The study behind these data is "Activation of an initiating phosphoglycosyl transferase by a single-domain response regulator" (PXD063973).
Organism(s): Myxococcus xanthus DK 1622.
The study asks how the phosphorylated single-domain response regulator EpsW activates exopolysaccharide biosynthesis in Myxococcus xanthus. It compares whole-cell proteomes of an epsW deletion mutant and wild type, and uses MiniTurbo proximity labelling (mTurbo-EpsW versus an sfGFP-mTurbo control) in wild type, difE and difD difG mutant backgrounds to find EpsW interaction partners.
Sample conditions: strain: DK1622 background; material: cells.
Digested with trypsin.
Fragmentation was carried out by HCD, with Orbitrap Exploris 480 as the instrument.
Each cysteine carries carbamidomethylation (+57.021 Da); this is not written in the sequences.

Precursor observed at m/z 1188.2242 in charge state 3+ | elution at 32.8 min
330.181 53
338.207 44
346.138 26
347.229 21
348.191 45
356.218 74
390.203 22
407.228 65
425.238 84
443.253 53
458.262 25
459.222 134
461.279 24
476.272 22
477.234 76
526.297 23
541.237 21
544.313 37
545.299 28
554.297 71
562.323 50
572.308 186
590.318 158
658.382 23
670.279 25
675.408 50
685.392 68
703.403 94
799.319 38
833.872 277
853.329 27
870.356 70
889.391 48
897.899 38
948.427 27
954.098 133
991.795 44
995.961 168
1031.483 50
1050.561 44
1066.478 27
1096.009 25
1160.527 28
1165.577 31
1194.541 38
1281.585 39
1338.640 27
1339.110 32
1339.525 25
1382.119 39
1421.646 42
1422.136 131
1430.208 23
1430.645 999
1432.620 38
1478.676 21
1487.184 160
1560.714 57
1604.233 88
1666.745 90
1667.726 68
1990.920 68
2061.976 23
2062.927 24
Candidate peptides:
1. ELLSFLPSNNQEEAPVQPCEDDAFRAEESLK: near certain
Molecular formula: C153H236N40O56S; Theoretical neutral mass: 3561.6570 Da; Error: -1.7 ppm; Explained intensity: 76%; Bond coverage: 16 of 30; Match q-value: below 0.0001; Species: Myxococcus xanthus
Assignments: LSF-H2O internal 330.181; b3-H2O 338.207; y3 347.229; LSF internal 348.191; b3 356.218; b4-H2O 425.238; b4 443.253; y4-H2O 458.262; LLSF internal 461.279; y4 476.272; PSNNQ internal 541.237; a5 562.323; b5-H2O 572.308; b5 590.318; PSNNQE internal 670.279; a6 675.408; b6-H2O 685.392; b6 703.403; y14^2 833.872; y15-NH3^2 889.391; y15^2 897.899; y17^2 995.961; y18^2 1031.483; y9 1050.561; y19^2 1096.009; y20^2 1160.527; y10 1165.577; y22^2 1281.585; y24^2 1382.119; y25-H2O^2 1421.646; y25-NH3^2 1422.136; y25^2 1430.645; y26-NH3^2 1478.676; y26^2 1487.184; y27^2 1560.714; y28^2 1604.233; y14 1666.745; y17 1990.920; y18 2061.976